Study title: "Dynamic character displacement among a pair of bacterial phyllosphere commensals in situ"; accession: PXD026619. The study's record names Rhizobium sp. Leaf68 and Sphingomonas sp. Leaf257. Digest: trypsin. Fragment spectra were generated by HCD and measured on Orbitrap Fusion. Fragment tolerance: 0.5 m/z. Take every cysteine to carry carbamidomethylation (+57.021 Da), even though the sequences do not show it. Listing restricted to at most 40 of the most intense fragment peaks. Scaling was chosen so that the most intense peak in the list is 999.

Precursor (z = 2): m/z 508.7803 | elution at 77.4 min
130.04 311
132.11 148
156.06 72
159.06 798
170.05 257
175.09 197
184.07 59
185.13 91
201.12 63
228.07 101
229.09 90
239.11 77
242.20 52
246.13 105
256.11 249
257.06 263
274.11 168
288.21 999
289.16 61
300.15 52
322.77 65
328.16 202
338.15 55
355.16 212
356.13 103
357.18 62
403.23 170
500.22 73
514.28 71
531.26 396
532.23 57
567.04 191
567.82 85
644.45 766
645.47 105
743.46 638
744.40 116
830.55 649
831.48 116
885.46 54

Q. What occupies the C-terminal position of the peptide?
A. R (arginine).

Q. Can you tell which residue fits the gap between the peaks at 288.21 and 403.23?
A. Observed 115.02, residue mass 115.03, matched to aspartate (D).

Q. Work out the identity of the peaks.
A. 175.09 -> y1 +R, 288.21 -> y2 +L, 403.23 -> y3 +D, 531.26 -> y4 +Q, 644.45 -> y5 +L, 322.77 -> y5++, 743.46 -> y6 +V, 830.55 -> y7 +S, 274.11 -> b2 +WS, 514.28 -> y4-NH3, 256.11 -> b2-H2O, 355.16 -> b3-H2O, 246.13 -> a2, 257.06 -> b2-NH3 or y4-H2O++, 532.23 -> y4 M+1, 645.47 -> y5 M+1, 744.40 -> y6 M+1, 831.48 -> y7 M+1

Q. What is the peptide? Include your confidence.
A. WSVLQDLR
Match confidence: almost certain, 99%

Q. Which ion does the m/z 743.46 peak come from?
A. The ion observed at m/z 743.46 is y6. It represents the last 6 residues (VLQDLR), charge 1+.

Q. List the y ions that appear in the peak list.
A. y1, y2, y3, y4, y5, y6 and y7.

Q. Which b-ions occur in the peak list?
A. b2.